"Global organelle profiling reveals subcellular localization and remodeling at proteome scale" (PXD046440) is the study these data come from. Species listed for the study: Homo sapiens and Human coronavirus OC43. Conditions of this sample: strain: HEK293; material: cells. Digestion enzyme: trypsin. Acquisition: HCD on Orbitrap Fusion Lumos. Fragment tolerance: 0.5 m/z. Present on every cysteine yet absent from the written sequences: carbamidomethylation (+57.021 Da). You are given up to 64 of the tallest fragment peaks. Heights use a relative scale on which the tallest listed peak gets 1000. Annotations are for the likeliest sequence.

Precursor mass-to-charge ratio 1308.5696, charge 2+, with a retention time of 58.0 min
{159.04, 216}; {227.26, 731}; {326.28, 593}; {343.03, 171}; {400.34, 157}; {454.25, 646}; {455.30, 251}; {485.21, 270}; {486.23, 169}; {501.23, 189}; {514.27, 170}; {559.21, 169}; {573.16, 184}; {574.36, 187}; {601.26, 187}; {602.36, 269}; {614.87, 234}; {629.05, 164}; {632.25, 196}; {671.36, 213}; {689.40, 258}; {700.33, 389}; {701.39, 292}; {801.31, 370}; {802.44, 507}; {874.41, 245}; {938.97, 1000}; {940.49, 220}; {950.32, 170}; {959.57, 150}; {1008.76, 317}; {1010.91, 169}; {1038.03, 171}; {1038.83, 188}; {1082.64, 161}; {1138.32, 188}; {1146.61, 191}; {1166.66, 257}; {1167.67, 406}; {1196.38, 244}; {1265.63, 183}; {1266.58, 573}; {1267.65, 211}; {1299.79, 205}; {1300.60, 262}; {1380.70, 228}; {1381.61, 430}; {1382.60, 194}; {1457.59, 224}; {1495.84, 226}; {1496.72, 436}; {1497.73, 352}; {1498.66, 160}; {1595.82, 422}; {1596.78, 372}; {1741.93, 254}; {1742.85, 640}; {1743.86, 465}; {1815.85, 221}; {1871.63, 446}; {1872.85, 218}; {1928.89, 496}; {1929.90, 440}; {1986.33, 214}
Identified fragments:
* 950.32 = y8
* 1457.59 = y12
* 1871.63 = y16
* 485.21 = b4
* 632.25 = b5
* 802.44 = b7
* 559.21 = y5-H2O
* 689.40 = y6-NH3
* 343.03 = a3
* 1299.79 = parent-H2O(2+)
* 159.04 = imm. W
Proposed peptides: {"SPWNFLGDELYEQSDEEQ(deam)DSVK": "very low, 35%", "other": "moderate, 65%"}
Neutral mass: 2615.125 Da